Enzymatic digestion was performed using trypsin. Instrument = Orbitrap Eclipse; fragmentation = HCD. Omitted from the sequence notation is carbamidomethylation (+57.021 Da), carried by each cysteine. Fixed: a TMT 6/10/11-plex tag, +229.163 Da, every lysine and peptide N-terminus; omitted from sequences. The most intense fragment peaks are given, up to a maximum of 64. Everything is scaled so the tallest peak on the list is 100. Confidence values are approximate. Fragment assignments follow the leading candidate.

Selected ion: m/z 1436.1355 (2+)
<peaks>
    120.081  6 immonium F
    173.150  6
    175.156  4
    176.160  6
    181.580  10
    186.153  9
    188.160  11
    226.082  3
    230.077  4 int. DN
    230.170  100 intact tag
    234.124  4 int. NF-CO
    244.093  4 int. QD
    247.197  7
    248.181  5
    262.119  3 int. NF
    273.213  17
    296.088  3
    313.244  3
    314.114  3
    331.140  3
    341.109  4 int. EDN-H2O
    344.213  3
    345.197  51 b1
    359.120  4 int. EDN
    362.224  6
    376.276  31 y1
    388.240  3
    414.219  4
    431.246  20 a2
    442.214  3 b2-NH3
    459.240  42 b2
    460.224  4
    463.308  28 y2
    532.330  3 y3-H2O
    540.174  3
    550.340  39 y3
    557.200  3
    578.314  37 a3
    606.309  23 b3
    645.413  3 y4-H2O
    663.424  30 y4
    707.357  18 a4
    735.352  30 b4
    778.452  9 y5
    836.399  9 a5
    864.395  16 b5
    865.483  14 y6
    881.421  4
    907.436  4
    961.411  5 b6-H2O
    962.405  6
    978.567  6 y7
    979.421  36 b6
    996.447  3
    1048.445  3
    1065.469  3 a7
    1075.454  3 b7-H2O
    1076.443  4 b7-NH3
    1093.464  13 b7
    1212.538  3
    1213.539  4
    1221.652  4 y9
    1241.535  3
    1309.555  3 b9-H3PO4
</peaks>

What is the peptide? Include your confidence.
- DNFEEDNFS[Phospho]QDNELSDISSK (confident, 99%)

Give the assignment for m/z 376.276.
The ion y1 gives the peak at m/z 376.276; it corresponds to the last residue (K), charge 1+.

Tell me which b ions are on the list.
b1, b2, b3, b4, b5, b6 and b7.

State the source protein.
Uncharacterized protein (PF3D7_1237500, Q8I548), residues 1594 to 1613.